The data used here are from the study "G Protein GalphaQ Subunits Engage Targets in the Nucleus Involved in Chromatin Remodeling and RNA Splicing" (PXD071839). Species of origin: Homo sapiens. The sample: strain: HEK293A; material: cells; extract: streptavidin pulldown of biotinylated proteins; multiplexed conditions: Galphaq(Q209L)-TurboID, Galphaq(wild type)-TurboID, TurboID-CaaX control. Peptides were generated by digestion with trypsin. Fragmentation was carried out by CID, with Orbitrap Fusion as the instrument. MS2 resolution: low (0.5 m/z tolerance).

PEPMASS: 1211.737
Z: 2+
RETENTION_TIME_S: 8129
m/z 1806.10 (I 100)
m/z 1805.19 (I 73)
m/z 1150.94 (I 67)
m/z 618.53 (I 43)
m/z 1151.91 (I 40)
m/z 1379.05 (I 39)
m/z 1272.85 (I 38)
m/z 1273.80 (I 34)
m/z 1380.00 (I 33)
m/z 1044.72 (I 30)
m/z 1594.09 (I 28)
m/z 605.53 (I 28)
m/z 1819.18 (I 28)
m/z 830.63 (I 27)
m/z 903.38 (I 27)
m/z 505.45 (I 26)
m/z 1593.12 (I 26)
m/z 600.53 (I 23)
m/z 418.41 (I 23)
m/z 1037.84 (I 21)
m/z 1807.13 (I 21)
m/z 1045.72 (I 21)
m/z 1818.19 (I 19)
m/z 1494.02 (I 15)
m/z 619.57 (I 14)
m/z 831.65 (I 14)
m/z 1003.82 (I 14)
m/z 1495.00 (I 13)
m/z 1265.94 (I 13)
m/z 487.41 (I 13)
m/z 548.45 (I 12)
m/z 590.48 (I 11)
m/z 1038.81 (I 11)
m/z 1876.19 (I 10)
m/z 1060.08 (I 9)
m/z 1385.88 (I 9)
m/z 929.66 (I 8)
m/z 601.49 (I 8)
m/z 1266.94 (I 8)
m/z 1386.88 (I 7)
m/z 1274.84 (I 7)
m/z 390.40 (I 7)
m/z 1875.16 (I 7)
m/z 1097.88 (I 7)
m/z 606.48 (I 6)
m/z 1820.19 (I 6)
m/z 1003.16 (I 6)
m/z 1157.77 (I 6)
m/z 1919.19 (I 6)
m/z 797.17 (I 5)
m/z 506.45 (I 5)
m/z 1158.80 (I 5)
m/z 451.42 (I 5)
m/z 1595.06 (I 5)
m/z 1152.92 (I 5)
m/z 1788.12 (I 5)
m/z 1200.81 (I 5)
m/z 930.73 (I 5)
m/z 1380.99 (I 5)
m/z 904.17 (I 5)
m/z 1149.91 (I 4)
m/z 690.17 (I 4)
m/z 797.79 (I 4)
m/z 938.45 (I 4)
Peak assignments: 451.42 y(1) | 548.45 y(2) | 605.53 y(3) | 1037.84 y(4) | 1150.94 y(5) | 1265.94 y(6) | 1379.05 y(7) | 690.17 y(7)^2+ | 1494.02 y(8) | 1593.12 y(9) | 797.17 y(9)^2+ | 1805.19 y(11) | 903.38 y(11)^2+ | 1003.16 y(13)^2+ | 418.41 b(1) | 505.45 b(2) | 618.53 b(3) | 830.63 b(5) | 929.66 b(6) | 1044.72 b(7) | 1157.77 b(8) | 1272.85 b(9) | 1385.88 b(10) | 1818.19 b(11) | 1875.16 b(12) | 1788.12 y(11)-17 | 487.41 b(2)-18 | 600.53 b(3)-18 | 390.40 a(1) | 590.48 a(3) | 506.45 b(2) iso1 | 606.48 y(3) iso1 | 619.57 b(3) iso1 | 831.65 b(5) iso1 | 930.73 b(6) iso1 | 1038.81 y(4) iso1 | 1045.72 b(7) iso1 | 1151.91 y(5) iso1 | 1158.80 b(8) iso1 | 1266.94 y(6) iso1 | 1273.80 b(9) iso1 | 1380.00 y(7) iso1 | 1386.88 b(10) iso1 | 1495.00 y(8) iso1 | 1594.09 y(9) iso1 | 1806.10 y(11) iso1 | 1876.19 b(12) iso1
Best match: (+304.21)-ISIPDVDLDLK(+304.21)GPK(+304.21) (confidence 99%)
Modifications: a TMTpro tag on the N-terminus, a TMTpro tag on K11 and a TMTpro tag on K14; Chemical formula: C92[13C]21H191N19[15N]6O31; Monoisotopic mass: 2421.4664 Da; Intensity explained: 87%